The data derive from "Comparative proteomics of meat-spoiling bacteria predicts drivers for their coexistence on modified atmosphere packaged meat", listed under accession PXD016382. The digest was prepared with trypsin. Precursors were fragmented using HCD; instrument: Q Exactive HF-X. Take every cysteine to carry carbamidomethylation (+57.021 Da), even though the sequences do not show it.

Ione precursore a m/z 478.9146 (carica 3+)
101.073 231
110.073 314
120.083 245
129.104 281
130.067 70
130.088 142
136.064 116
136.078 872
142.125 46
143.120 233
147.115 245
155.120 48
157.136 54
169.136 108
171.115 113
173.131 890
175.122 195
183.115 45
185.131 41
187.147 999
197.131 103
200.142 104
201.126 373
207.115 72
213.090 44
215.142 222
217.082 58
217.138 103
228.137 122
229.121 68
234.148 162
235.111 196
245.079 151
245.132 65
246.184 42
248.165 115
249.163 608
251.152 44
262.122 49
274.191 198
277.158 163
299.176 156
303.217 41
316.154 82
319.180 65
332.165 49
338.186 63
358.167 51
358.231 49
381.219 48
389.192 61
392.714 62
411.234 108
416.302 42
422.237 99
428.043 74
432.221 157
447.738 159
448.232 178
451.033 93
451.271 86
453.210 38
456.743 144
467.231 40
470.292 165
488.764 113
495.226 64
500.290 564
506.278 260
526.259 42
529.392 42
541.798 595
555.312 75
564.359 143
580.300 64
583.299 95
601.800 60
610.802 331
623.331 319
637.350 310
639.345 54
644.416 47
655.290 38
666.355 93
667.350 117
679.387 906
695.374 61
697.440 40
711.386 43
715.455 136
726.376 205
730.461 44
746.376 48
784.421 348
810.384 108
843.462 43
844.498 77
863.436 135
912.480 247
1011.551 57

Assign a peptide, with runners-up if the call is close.
TLDELHSLDYTK [very strong]

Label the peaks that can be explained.
* 147.115 = y1
* 248.165 = y2
* 411.234 = y3
* 526.259 = y4
* 639.345 = y5
* 726.376 = y6
* 863.436 = y7
* 432.221 = y7^2+
* 488.764 = y8^2+
* 610.802 = y10^2+
* 667.350 = y11^2+
* 215.142 = b2
* 129.104 = y1-18
* 130.088 = y1-17
* 601.800 = y10-18^2+
* 197.131 = b2-18
* 187.147 = a2
* 316.154 = int(SLD)
* 338.186 = int(LHS)
* 358.167 = int(LDE)
* 451.271 = int(LHSL)
* 467.231 = int(ELHS)
* 495.226 = int(DELH)
* 110.073 = imm H
* 136.078 = imm Y

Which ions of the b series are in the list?
b2.

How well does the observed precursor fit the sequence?
The calculated m/z equals 478.9086; accordingly, the error equals +12.6 ppm.

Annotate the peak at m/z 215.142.
The peak at m/z 215.142 comes from b2, that is, the first 2 residues (TL), charge 1+.